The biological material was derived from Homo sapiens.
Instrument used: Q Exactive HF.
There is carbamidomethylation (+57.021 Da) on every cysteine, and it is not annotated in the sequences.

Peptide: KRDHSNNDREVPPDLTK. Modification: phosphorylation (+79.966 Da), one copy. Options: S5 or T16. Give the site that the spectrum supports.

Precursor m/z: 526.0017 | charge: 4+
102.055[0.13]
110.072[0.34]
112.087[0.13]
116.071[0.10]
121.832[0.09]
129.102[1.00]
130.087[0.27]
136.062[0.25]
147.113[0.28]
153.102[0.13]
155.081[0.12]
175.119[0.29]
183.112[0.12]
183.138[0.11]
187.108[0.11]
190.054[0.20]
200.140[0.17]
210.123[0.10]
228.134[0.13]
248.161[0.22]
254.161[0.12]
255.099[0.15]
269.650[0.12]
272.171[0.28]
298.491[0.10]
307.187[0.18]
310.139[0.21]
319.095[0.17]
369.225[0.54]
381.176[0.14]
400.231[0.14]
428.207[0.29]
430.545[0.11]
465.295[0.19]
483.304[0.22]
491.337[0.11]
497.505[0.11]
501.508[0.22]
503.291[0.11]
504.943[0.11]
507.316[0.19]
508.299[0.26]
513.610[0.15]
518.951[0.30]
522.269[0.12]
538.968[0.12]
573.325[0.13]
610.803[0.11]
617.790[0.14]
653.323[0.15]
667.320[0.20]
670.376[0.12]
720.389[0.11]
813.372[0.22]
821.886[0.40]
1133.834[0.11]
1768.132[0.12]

The site of modification is S5; the peptide is KRDHS[Phospho]NNDREVPPDLTK. Localization to S5 is in line with y2 at 248.161, y5 at 573.325 and y6 at 670.376; localization to T16 is not.

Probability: 99%
Annotation:
* 102.06 = imm E
* 110.07 = imm H
* 112.09 = imm R-NH3
* 116.07 = y2-NH3++
* 129.10 = y1-H2O
* 130.09 = y1-NH3
* 147.11 = y1
* 248.16 = y2
* 310.14 = internal-PPD
* 400.23 = b3
* 501.51 = precursor-H3PO4++++
* 573.33 = y5
* 617.79 = b10-H3PO4++
* 667.32 = b11-H3PO4++
* 670.38 = y6
* 821.89 = b14-H3PO4++